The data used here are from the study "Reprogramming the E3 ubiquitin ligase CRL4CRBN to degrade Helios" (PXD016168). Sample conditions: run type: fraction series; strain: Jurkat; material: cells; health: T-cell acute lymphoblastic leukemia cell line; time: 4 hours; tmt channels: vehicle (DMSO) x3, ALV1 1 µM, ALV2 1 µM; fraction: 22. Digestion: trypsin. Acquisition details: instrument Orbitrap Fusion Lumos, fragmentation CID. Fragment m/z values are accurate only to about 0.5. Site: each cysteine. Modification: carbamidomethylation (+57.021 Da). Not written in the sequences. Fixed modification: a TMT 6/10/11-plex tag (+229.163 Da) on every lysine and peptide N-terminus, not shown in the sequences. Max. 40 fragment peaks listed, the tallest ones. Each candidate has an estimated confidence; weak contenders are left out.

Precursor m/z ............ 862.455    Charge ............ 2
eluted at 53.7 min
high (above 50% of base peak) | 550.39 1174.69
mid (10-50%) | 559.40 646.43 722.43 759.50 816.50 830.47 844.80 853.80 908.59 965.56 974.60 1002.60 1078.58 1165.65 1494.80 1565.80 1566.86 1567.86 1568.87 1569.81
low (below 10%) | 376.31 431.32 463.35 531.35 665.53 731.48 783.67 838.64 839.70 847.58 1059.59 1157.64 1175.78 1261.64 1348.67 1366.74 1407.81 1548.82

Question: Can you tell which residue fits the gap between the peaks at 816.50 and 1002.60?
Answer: A residue mass of 186.08, that of tryptophan (W), matches the observed gap of 186.10.

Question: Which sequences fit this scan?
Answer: SNQSLGWGDSSK (0.99)

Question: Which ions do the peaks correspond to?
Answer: 376.31 -> y1, 463.35 -> y2, 550.39 -> y3, 665.53 -> y4, 722.43 -> y5, 908.59 -> y6, 965.56 -> y7, 1078.58 -> y8, 1165.65 -> y9, 1407.81 -> y11, 431.32 -> b2, 559.40 -> b3, 646.43 -> b4, 759.50 -> b5, 816.50 -> b6, 1002.60 -> b7, 1059.59 -> b8, 1174.69 -> b9, 1261.64 -> b10, 1348.67 -> b11, 1157.64 -> b9-NH3, 531.35 -> a3, 731.48 -> a5, 974.60 -> a7, 853.80 -> precursor-H2O^2, 1175.78 -> b9 M+1

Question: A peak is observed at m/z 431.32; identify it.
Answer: The peak at m/z 431.32 belongs to b2, i.e. the first 2 residues (SN), charge 1+.